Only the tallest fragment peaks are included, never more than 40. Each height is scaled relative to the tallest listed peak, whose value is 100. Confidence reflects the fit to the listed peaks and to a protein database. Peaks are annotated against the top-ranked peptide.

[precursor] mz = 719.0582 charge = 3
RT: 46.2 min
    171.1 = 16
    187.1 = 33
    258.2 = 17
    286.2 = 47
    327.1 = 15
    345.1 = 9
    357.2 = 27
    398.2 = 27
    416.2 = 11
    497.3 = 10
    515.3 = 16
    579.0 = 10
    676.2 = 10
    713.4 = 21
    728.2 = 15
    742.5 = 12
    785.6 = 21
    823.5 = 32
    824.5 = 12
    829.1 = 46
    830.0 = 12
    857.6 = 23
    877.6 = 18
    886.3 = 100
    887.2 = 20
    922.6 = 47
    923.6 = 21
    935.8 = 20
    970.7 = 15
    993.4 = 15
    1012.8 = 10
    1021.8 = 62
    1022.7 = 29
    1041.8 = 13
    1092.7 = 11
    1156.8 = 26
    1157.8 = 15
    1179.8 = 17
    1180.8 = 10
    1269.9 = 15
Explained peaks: {"y6": 742.5, "y7 +D": 857.6, "y8 +I": 970.7, "y9 +A": 1041.8, "y10 +D": 1156.8, "y10 2+": 579.0, "y11 +I": 1269.9, "y13 2+ +GQ": 728.2, "y14 2+ +D": 785.6, "y15 2+ +S": 829.1, "y16 2+ +N": 886.3, "y17 2+ +V": 935.8, "y18 2+ +D": 993.4, "y19 2+ +G": 1021.8, "b2 +LG": 171.1, "b3 +D": 286.2, "y19-H2O 2+": 1012.8, "a3": 258.2, "parent-H2O 3+": 713.4, "y10 M+1": 1157.8}
Peptide: LGDVNSDGQIDAIDLQLLKK, toss-up; alternatively LGDVNSDGQIDAIDLQLIKK, toss-up

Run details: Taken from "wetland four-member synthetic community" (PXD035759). Experimental condition: organism: Ruminiclostridium cellulolyticum + Desulfovibrio vulgaris + Methanospirillum hungatei + Methanosaeta concilii; strain: H10 + Hildenborough + JF-1 + GP6; material: cells (quad-culture cell pellet); medium: modified VM medium with 10 g/L cellulose. The digestion used trypsin. Acquired on LTQ Orbitrap Elite with HCD. Fragment masses are of low resolution, good to about 0.5 m/z.